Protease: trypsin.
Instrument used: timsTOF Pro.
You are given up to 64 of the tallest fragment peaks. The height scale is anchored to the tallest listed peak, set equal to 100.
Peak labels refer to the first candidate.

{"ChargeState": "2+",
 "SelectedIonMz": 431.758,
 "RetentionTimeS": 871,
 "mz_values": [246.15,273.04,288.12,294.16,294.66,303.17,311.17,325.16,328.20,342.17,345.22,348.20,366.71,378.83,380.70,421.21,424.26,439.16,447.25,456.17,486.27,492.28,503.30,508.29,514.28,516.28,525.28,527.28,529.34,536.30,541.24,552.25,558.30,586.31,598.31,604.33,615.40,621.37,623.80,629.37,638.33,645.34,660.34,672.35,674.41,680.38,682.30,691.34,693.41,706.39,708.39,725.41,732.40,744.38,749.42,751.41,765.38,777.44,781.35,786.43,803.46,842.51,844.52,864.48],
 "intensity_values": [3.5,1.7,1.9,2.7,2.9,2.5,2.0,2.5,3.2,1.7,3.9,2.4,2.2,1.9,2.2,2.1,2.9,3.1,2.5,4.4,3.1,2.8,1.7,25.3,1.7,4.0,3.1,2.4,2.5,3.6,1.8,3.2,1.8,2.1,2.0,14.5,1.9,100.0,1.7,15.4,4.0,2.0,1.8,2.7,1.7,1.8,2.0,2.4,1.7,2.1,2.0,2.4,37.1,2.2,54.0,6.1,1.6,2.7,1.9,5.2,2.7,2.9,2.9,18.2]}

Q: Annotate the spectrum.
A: y2+ 246.15 | y3-NH3+ 328.20 | y3+ 345.22 | y6-NH3++ 366.71 | y4+ 508.29 | y5+ 621.37 | y6-NH3+ 732.40 | y6+ 749.42

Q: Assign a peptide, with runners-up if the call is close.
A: IQLYVAR
Match probability: 0.98

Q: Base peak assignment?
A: The ion at m/z 621.37 is y5+, corresponding to the last 5 residues (LYVAR), charge 1+.

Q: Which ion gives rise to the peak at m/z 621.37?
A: Assignment for m/z 621.37: y5+, i.e. the last 5 residues (LYVAR), charge 1+.

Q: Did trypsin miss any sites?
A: It has none.

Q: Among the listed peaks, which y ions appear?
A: y2, y3, y4, y5 and y6.